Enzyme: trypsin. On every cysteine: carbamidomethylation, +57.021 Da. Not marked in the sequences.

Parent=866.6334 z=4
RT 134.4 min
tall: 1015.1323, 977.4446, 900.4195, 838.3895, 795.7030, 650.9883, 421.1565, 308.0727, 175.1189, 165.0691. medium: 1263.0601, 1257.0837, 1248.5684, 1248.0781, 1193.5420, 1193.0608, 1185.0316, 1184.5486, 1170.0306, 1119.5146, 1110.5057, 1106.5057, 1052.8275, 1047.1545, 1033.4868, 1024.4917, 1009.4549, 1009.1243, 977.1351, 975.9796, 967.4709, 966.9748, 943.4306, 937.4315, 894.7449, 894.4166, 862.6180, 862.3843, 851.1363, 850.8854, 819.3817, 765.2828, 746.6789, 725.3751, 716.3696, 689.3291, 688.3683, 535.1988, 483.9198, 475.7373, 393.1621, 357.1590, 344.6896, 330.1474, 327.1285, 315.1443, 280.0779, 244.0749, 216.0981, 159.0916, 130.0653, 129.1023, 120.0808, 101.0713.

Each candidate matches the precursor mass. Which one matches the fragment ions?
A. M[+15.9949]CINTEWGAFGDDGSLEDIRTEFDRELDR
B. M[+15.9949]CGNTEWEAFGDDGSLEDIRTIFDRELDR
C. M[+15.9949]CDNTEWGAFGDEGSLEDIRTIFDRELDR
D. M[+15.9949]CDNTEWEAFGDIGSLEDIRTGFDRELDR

Candidate A. Counting the matched b and y ions gives 25 for A, 6 for B, 6 for C and 6 for D.

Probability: 99%
What each peak is: 175.12 = y1 | 688.37 = y5 | 344.69 = y5^2+ | 475.74 = y7^2+ | 725.38 = y11^2+ | 483.92 = y11^3+ | 975.98 = y16^2+ | 650.99 = y16^3+ | 1033.49 = y17^2+ | 689.33 = y17^3+ | 1119.51 = y19^2+ | 746.68 = y19^3+ | 1193.06 = y20^2+ | 795.70 = y20^3+ | 819.38 = y21^3+ | 1257.08 = y22^2+ | 838.39 = y22^3+ | 900.42 = y23^3+ | 943.43 = y24^3+ | 1015.13 = y26^3+ | 1052.83 = y27^3+ | 308.07 = b2 | 421.16 = b3 | 535.20 = b4 | 765.28 = b6 | 716.37 = y11-H2O^2+ | 966.97 = y16-H2O^2+ | 967.47 = y16-NH3^2+ | 1024.49 = y17-H2O^2+ | 1110.51 = y19-H2O^2+ | 1248.08 = y22-H2O^2+ | 1248.57 = y22-NH3^2+ | 244.07 = b2-CH4SO | 357.16 = b3-CH4SO | 280.08 = a2 | 393.16 = a3 | 862.38 = parent-NH3^4+ | 216.10 = int NT | 315.14 = int WGA | 120.08 = imm. F | 159.09 = imm. W